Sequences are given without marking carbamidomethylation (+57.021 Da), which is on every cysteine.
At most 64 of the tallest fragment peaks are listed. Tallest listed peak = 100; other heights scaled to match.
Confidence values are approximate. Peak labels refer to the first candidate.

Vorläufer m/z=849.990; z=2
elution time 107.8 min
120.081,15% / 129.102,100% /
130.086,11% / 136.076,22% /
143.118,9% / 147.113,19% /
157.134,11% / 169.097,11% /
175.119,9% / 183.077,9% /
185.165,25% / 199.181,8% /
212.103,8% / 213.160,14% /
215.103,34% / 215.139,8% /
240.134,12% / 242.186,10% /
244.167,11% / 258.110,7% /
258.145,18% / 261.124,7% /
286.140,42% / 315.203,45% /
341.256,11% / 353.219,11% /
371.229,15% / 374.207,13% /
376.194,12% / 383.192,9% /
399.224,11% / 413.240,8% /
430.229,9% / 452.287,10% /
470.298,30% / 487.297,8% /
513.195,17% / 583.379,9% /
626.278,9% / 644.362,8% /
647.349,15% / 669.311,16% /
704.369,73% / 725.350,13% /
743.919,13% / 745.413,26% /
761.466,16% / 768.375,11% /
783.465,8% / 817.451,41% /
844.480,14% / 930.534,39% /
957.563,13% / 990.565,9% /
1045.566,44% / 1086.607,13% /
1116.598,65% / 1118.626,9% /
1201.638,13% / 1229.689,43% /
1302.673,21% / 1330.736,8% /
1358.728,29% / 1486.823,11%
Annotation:
m/z 175.12: y_1
m/z 376.19: y_4
m/z 647.35: y_7
m/z 704.37: y_8
m/z 817.45: y_9
m/z 930.53: y_10
m/z 1045.57: y_11
m/z 1116.60: y_12
m/z 1229.69: y_13
m/z 1358.73: y_14
m/z 1486.82: y_15
m/z 743.92: y_15²⁺
m/z 213.16: b_2
m/z 341.26: b_3
m/z 470.30: b_4
m/z 583.38: b_5
m/z 452.29: b_4-H2O
m/z 185.17: a_2
m/z 215.14: int(TI)
m/z 240.13: int(KE-H2O)
m/z 242.19: int(LK)
m/z 258.15: int(KE)
m/z 353.22: int(LKE-H2O)
m/z 371.23: int(LKE)
m/z 399.22: int(DLLG)
m/z 413.24: int(LADL)
Ranking:
  VLKELADLLGGTIGGSR	very strong, 99%
Molecular formula: C74H131N21O24 | Matched intensity: 48% | Bonds covered: 11 of 16 | Measured neutral mass: 1697.965 Da

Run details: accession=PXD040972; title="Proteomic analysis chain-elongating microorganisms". Conditions of this sample: organism: Clostridium kluyveri-dominated enrichment culture; material: cell pellet; medium: mineral medium. Protein digestion was performed with trypsin. Tandem mass spectra were obtained on Q Exactive by means of HCD fragmentation.